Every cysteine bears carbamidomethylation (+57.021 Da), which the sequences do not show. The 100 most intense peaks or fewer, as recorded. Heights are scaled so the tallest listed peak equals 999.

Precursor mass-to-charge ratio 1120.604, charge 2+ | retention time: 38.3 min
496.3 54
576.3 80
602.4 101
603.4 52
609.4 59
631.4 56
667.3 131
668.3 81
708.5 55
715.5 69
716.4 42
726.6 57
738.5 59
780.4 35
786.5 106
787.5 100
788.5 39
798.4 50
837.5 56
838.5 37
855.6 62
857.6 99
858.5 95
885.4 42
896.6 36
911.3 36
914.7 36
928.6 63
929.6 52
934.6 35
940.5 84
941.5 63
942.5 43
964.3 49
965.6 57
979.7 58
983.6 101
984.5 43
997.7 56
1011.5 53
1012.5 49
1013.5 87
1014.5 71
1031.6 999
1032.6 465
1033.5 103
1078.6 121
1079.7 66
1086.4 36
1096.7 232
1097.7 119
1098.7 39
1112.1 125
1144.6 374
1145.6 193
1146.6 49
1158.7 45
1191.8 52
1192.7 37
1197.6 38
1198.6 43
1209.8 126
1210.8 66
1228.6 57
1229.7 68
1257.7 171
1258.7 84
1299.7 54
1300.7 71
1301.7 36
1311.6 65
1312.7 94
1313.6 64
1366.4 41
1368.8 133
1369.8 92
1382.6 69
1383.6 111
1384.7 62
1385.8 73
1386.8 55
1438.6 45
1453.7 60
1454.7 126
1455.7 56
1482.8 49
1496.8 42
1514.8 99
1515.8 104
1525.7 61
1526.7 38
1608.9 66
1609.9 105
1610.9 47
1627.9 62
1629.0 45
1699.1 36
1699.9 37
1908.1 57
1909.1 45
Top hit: VTIVEALEQILPNEDKDVSK
Conf.: very strong
Calculated monoisotopic mass: 2239.1947 Da
Matched intensity: 54%
Backbone bonds with an ion: 10 of 19
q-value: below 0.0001
Annotated peaks: 576.3 y5; 708.5 b7-H2O; 726.6 b7; 837.5 b8-H2O; 838.5 b8-H2O iso1; 855.6 b8; 934.6 y8; 965.6 b9-H2O; 983.6 b9; 984.5 b9 iso1; 1013.5 y9-H2O; 1031.6 y9; 1032.6 y9 iso1; 1078.6 b10-H2O; 1096.7 b10; 1097.7 b10 iso1; 1144.6 y10; 1145.6 y10 iso1; 1191.8 b11-H2O; 1209.8 b11; 1210.8 b11 iso1; 1257.7 y11; 1258.7 y11 iso1; 1368.8 y12-NH3; 1369.8 y12-NH3 iso1; 1385.8 y12; 1386.8 y12 iso1; 1496.8 y13-H2O; 1514.8 y13; 1515.8 y13 iso1; 1609.9 y14-H2O; 1627.9 y14; 1629.0 y14 iso1; 1699.1 y15; 1699.9 y15 iso1; 1908.1 b17

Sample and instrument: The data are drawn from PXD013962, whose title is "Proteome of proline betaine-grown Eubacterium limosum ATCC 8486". The sample derives from Eubacterium limosum. The study asks which enzymes let the human gut acetogen Eubacterium limosum demethylate proline betaine to N-methyl proline. Cells grown on defined medium with proline betaine were profiled by proteomics, and the proteomes were compared with lactate-grown cells to find the proline betaine:tetrahydrofolate methyltransferase system. Sample details: strain: ATCC 8486; material: cells; medium: defined medium with 50 mM proline betaine; treatment: growth substrate proline betaine. Peptides were generated by digestion with trypsin. Source instrument: Orbitrap Fusion. Fragment m/z values are accurate only to about 0.5.